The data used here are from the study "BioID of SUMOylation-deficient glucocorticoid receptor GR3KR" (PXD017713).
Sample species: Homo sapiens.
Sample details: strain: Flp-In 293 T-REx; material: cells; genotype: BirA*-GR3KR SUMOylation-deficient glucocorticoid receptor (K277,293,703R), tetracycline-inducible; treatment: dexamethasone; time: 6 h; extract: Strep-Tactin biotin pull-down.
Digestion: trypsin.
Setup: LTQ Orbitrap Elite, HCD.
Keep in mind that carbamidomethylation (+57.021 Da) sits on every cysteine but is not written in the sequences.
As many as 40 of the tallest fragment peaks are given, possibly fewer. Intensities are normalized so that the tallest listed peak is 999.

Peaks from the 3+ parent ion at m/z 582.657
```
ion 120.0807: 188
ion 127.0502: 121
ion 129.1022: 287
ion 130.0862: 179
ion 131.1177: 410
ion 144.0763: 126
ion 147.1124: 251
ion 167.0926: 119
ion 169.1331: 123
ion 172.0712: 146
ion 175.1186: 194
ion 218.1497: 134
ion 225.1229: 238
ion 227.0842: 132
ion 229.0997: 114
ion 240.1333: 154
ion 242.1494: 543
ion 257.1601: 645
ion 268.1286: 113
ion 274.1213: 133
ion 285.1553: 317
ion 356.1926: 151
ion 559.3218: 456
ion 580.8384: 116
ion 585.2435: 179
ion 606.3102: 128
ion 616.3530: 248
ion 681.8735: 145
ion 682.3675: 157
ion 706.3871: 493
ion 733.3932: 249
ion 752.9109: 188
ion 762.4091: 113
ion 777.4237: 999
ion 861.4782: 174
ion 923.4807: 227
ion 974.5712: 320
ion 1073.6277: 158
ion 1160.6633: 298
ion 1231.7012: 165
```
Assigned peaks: {"y1 +K": 147.1124, "y6": 606.3102, "y7 +R": 762.4091, "y8 +V": 861.4782, "y9 +I": 974.5712, "y10 +V": 1073.6277, "y11 +S": 1160.6633, "y11++": 580.8384, "y12 +A": 1231.7012, "y12++": 616.3530, "y13++ +M": 681.8735, "y15++ +AA": 752.9109, "b2 +LQ": 242.1494, "b14++": 706.3871, "y1-H2O": 129.1022, "y1-NH3": 130.0862, "b2-NH3": 225.1229, "int(AAM)": 274.1213}
First choice: LQAAMASVIVRPSSSTK
Reliability: very high, 99%
Mods: none | Molecular formula: C74H132N22O24S | Theoretical neutral mass: 1744.9506 Da | Explained intensity: 43% | Cleavages seen: 11 of 16 | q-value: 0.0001 | Protein match: Probable JmjC domain-containing histone demethylation protein 2C (JMJD1C, Q15652) | Taxon: Homo sapiens | Observed mass: 1744.949 Da